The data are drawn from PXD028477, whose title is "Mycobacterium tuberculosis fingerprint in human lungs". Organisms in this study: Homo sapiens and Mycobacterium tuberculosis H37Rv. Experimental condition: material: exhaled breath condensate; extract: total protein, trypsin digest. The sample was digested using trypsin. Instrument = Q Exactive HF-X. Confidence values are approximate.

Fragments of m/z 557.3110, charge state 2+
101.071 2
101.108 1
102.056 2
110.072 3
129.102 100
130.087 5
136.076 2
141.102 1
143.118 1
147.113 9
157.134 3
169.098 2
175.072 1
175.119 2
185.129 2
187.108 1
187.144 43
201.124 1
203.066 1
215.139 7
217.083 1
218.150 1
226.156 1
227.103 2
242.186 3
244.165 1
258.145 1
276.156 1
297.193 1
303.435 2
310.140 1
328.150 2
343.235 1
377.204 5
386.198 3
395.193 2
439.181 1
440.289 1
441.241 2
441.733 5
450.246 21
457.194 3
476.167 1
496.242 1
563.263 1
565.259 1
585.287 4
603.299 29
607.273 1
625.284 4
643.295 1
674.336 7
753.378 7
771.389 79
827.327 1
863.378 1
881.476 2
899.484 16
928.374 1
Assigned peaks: 147.113 (y1 +K), 276.156 (y2 +E), 377.204 (y3 +T), 603.299 (y5 +PE), 674.336 (y6 +A), 771.389 (y7 +P), 386.198 (y7^2+), 899.484 (y8 +K), 450.246 (y8^2+), 215.139 (b2 +TI), 343.235 (b3 +K), 440.289 (b4 +P), 129.102 (y1-H2O), 130.087 (y1-NH3), 258.145 (y2-H2O), 585.287 (y5-H2O), 753.378 (y7-H2O), 881.476 (y8-H2O), 441.241 (y8-H2O^2+), 441.733 (y8-NH3^2+), 187.144 (a2), 141.102 (internal PA-CO), 169.098 (internal PA), 226.156 (internal KP), 227.103 (internal PE), 242.186 (internal IK), 297.193 (internal KPA), 310.140 (internal PET-H2O), 328.150 (internal PET), 395.193 (internal PAPE), 457.194 (internal PETE), 496.242 (internal PAPET), 625.284 (internal PAPETE), 101.108 (K immonium), 102.056 (E immonium)
Best hit: TIKPAPETEK (confidence 0.99)
Formula: C49H84N12O17
Monoisotopic mass: 1112.6077 Da
Explained intensity: 91%
Cleavage: one end was not made by the enzyme